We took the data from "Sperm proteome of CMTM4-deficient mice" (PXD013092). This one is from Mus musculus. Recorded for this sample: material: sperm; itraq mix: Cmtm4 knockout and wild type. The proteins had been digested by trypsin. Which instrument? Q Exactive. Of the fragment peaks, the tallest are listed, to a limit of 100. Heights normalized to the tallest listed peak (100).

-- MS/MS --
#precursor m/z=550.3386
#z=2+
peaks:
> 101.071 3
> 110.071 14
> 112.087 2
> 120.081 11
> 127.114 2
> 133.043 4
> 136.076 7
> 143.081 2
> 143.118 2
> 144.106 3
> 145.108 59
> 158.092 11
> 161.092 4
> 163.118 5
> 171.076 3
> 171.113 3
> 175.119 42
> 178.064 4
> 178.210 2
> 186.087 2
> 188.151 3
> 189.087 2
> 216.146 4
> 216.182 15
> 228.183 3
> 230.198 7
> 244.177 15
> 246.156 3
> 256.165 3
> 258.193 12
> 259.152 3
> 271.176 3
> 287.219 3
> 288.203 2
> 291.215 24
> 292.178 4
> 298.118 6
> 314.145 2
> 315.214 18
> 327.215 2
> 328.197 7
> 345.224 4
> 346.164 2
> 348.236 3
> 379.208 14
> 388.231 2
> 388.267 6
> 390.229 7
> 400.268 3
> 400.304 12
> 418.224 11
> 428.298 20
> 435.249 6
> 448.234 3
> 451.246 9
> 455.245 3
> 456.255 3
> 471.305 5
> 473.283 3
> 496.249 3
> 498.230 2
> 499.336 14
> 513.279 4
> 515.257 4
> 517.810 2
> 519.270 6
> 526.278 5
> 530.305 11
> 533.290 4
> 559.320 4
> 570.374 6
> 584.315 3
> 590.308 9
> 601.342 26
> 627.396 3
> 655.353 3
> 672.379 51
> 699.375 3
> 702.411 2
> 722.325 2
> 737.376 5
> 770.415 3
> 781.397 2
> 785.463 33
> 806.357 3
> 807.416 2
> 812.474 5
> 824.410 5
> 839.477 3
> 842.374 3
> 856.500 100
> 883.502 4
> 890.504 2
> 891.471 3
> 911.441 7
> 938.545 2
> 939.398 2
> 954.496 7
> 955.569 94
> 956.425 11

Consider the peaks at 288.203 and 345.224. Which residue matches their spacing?
The step is 57.021; glycine (G) has residue mass 57.021 and matches it.

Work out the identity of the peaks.
ion	m/z
imm(Q)	101.071
imm(R-NH3)	112.087
internal AA	143.081
internal GI-CO	143.118
tag ion	145.108
y(1)-NH3	158.092
internal GI	171.113
y(1)	175.119
internal GQ	186.087
a(1)	216.182
b(1)	244.177
internal ALA	256.165
y(2)-NH3	271.176
a(2)	287.219
y(2)	288.203
internal AGQG	314.145
b(2)	315.214
y(3)-H2O	327.215
y(3)-NH3	328.197
y(3)	345.224
a(3)	400.304
b(3)	428.298
y(4)-NH3	456.255
y(4)	473.283
b(4)	499.336
y(5)-NH3	513.279
y(5)	530.305
b(5)	570.374
y(6)-NH3	584.315
y(6)	601.342
b(6)	627.396
y(7)-NH3	655.353
y(7)	672.379
y(8)	785.463
b(8)	812.474
y(9)-NH3	839.477
y(9)	856.500

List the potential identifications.
[+144.1021]-VALAAGQGIR
Estimated confidence: 99%

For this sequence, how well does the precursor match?
Calculated m/z 550.3388 implies an error of -0.4 ppm.